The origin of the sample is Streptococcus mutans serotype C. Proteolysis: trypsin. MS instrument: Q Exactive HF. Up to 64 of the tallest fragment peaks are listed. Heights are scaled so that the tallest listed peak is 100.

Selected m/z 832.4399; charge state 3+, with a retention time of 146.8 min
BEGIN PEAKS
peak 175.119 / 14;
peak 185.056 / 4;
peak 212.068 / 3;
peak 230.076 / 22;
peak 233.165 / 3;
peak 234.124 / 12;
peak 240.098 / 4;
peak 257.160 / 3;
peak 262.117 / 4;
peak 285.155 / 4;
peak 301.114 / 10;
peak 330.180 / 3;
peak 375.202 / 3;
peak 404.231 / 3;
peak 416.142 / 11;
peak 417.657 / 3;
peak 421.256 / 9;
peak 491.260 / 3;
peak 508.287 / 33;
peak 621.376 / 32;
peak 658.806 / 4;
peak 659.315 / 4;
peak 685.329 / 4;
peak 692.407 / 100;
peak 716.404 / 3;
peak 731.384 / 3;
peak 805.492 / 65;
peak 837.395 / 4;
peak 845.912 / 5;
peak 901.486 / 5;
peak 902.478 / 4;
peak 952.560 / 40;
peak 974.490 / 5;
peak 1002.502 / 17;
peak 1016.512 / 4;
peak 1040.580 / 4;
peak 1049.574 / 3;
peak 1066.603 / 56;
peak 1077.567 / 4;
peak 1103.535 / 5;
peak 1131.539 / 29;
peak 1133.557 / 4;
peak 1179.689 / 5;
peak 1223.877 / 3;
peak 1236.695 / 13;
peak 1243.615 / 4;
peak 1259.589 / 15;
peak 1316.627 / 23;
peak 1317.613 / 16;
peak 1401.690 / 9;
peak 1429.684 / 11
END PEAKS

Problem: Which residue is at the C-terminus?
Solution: Arginine, R.

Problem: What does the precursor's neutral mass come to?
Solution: In daltons, 2494.298, from (m/z − 1.00728) × 3.

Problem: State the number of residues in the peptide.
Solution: Its length is 22 residues.

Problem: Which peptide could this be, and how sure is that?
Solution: DNADIRFGLEQGLNFIAISFVR (prob. 0.99)

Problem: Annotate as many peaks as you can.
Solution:
mz,ion
175.119,y1+
421.256,y3+
508.287,y4+
621.376,y5+
692.407,y6+
805.492,y7+
952.560,y8+
1066.603,y9+
1179.689,y10+
1236.695,y11+
1040.580,y18++
230.076,b2+
301.114,b3+
416.142,b4+
685.329,b6+
1002.502,b9+
1131.539,b10+
1259.589,b11+
1316.627,b12+
658.806,b12++
845.912,b15++
257.160,y2-NH3+
404.231,y3-NH3+
491.260,y4-NH3+
1049.574,y9-NH3+
212.068,b2-H2O+
837.395,b15-NH3++
234.124,int. NF-CO
262.117,int. NF
285.155,int. GLN
375.202,int. LNF